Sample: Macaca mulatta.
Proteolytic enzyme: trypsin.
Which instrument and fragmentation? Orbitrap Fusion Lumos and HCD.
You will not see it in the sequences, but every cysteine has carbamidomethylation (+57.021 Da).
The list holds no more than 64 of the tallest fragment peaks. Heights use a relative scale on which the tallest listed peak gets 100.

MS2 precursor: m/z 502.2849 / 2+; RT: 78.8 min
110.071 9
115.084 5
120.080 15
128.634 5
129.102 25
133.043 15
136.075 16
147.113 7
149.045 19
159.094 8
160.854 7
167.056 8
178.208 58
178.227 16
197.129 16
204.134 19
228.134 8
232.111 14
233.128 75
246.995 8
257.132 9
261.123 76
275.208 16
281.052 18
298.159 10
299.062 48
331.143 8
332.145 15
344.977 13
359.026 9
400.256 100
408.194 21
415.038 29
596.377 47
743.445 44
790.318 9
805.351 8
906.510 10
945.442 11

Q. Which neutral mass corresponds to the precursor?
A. It comes to 1002.555 Da, via (m/z − 1.00728) × 2.

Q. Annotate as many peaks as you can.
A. y1 +K = 147.113 | y2 +G = 204.134 | y4 +PV = 400.256 | y6 +PV = 596.377 | y7 +F = 743.445 | y8 +Y = 906.510 | b2 +PY = 261.123 | b3 +F = 408.194 | y1-18 = 129.102 | a2 = 233.128 | int PV = 197.129 | imm(F) = 120.080 | imm(Y) = 136.075

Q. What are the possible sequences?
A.
- PYFPVPVGK | secure

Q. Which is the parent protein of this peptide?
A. Complement factor H (CFH, H9H3P6), residues 343 to 351 (shared; other genes: 2).

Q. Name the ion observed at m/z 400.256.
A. The identity of the m/z 400.256 peak is y4: the last 4 residues (PVGK), charge 1+.

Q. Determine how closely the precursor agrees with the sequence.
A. The computed m/z is 502.2842; the error is therefore +1.4 ppm.